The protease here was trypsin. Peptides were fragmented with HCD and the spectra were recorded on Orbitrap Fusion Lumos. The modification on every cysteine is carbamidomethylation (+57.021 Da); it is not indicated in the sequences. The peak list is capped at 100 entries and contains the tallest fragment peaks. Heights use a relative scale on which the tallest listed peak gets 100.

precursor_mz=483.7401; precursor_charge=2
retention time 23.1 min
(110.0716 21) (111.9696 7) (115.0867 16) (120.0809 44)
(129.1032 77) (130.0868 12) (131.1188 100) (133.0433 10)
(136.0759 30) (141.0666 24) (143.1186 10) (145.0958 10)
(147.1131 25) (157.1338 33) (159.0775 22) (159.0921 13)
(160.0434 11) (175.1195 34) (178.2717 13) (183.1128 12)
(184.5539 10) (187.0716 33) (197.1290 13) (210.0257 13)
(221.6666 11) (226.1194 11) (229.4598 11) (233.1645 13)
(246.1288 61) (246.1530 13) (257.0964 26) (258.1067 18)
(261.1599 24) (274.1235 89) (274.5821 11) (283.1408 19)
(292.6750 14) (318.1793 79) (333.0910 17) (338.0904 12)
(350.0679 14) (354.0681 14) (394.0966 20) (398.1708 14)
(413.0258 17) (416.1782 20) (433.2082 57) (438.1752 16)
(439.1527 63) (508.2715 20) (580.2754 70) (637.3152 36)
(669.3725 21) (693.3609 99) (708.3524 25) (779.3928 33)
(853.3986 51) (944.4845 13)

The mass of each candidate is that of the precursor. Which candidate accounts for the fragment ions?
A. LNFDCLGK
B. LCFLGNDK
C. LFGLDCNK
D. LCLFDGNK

D fits best. Matched b and y ions stand at 2 for A, 5 for B, 4 for C and 8 for D.

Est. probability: 99%
Peak identities: 120.0809 F immonium, 129.1032 y1-H2O, 130.0868 y1-NH3, 133.0433 C(cam) immonium, 147.1131 y1, 246.1288 a2, 261.1599 y2, 274.1235 b2, 318.1793 y3, 416.1782 y4-NH3, 433.2082 y4, 580.2754 y5, 693.3609 y6, 853.3986 y7